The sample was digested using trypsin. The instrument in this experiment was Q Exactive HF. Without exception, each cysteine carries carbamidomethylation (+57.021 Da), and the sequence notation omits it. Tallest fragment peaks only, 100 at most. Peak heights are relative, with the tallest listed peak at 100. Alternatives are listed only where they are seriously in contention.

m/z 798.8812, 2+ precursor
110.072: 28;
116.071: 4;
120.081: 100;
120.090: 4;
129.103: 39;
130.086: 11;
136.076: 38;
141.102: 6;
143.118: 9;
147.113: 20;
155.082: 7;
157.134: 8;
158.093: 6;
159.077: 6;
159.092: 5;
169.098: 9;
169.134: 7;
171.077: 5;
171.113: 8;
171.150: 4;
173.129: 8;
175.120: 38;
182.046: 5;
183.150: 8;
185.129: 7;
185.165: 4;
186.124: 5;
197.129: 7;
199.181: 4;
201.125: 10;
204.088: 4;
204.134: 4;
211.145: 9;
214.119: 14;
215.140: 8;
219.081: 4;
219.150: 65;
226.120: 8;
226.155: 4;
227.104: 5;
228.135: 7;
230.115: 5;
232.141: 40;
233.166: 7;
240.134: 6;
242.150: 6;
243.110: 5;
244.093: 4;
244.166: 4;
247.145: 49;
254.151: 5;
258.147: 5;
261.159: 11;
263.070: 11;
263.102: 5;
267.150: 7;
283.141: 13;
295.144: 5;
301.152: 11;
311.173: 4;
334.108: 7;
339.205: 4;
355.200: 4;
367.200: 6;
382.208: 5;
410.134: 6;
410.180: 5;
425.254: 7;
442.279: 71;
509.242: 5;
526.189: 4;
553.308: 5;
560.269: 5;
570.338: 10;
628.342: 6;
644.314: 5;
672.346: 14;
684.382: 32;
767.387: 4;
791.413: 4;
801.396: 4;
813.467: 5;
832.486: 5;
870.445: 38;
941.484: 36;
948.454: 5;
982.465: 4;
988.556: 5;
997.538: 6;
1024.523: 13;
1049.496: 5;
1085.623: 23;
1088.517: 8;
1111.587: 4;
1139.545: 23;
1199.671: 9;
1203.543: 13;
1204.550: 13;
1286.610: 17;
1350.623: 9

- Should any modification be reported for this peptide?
  Modified: yes (oxidation on M5).

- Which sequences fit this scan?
    VFFDM[Oxidation]AADNQPIGR [0.99]

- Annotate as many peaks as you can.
  120.081: imm. F; 143.118: internal IG-CO; 158.093: y1-NH3; 171.113: internal IG; 175.120: y1; 183.150: internal PI-CO; 211.145: internal PI; 219.081: internal M[Oxidation]A; 219.150: a2; 226.120: internal QP; 232.141: y2; 243.110: internal NQ; 247.145: b2; 263.070: internal DM[Oxidation]; 263.102: internal FD; 267.150: internal FF-CO; 295.144: internal FF; 334.108: internal DM[Oxidation]A; 339.205: internal QPI; 425.254: y4-NH3; 442.279: y4; 509.242: b4; 553.308: y5-NH3; 570.338: y5; 684.382: y6; 870.445: y8; 941.484: y9; 1024.523: y10-CH4SO; 1088.517: y10; 1139.545: y11-CH4SO; 1203.543: y11; 1204.550: y11 M+1; 1286.610: y12-CH4SO; 1350.623: y12

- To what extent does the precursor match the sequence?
  Computed m/z 798.8774, giving +4.8 ppm error.

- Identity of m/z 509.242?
  The peak at m/z 509.242 is b4: the first 4 residues (VFFD), charge 1+.

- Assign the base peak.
  m/z 120.081 is assigned as imm. F, that is, the immonium ion of phenylalanine.